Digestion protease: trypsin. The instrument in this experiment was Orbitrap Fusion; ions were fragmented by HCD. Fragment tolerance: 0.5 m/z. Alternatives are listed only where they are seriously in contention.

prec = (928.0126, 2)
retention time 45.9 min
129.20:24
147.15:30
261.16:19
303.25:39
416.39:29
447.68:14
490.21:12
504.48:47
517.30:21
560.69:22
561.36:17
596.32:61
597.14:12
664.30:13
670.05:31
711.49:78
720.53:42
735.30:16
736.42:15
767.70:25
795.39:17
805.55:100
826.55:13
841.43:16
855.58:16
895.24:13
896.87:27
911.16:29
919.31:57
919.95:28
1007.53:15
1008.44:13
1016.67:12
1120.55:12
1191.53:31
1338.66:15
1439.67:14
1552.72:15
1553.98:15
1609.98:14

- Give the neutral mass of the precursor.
  (m/z − 1.00728) × 2 = 1854.011 Da.

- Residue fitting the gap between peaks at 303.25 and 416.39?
  They sit 113.14 apart, and that matches leucine or isoleucine (L/I) (residue mass 113.08).

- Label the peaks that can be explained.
  147.15 is y1 +K, 303.25 is y3 +GV, 416.39 is y4 +L, 517.30 is y5 +T, 664.30 is y6 +F, 735.30 is y7 +A, 447.68 is b8^2, 1007.53 is b9 +L, 504.48 is b9^2, 1120.55 is b10 +L, 1191.53 is b11 +A, 596.32 is b11^2, 1338.66 is b12 +F, 670.05 is b12^2, 1439.67 is b13 +T, 720.53 is b13^2, 1552.72 is b14 +L, 1609.98 is b15 +G, 129.20 is y1-H2O, 795.39 is a7, 805.55 is b15^2 or b7-H2O, 919.31 is prec-H2O^2, 919.95 is prec-NH3^2

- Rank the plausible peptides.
  NGQTREHALLAFTLGVK
Estimated confidence: 0.99